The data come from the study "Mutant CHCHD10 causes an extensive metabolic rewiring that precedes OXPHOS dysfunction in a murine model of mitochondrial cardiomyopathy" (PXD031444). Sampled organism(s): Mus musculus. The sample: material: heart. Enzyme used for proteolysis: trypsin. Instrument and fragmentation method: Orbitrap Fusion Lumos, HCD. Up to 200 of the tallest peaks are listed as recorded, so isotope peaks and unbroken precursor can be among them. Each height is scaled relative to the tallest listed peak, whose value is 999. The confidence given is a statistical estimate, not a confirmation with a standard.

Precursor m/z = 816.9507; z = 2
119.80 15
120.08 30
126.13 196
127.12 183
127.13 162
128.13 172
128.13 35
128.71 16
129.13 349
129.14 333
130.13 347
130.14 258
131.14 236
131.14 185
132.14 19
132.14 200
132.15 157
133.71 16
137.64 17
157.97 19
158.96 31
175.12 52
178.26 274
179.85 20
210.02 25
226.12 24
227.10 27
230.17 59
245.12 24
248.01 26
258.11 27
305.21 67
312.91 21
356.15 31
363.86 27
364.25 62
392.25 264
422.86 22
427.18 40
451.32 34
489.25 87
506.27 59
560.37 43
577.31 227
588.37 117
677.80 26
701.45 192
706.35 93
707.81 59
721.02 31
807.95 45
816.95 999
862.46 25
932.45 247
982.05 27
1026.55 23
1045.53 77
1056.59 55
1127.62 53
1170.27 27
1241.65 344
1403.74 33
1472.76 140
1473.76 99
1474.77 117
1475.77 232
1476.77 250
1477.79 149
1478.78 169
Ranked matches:
* (tmtpro)-SPVLPEEAPFSR (0.99)
Molecular formula: C68[13C]7H118N16[15N]2O22
Matched intensity: 74%
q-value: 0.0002
Protein match: Protein phosphatase 1 regulatory subunit 12C (Ppp1r12c, Q3UMT1)
Protein's organism: Mus musculus
Measured neutral mass: 1631.887 Da
Stretches of unproven order: P2-V3, P5-E6, P9-S11
Assigned peaks: 120.08 [imm. F]; 126.13 [tag reporter]; 127.12 [tag reporter]; 127.13 [tag reporter]; 128.13 [tag reporter]; 128.13 [tag reporter]; 129.13 [tag reporter]; 129.14 [tag reporter]; 130.13 [tag reporter]; 130.14 [tag reporter]; 131.14 [tag reporter]; 131.14 [tag reporter]; 132.14 [tag reporter]; 132.14 [tag reporter]; 132.15 [tag reporter]; 175.12 [y1]; 227.10 [PE internal]; 245.12 [y2-17]; 305.21 [intact tag]; 356.15 [PEE internal]; 364.25 [a1]; 392.25 [b1]; 427.18 [PEEA internal]; 489.25 [y4-17]; 506.27 [y4]; 560.37 [a3]; 577.31 [y5]; 588.37 [b3]; 701.45 [b4]; 706.35 [y6]; 807.95 [prec-18^2]; 816.95 [prec^2]; 932.45 [y8]; 1045.53 [y9]; 1056.59 [b7]; 1127.62 [b8]; 1241.65 [y11]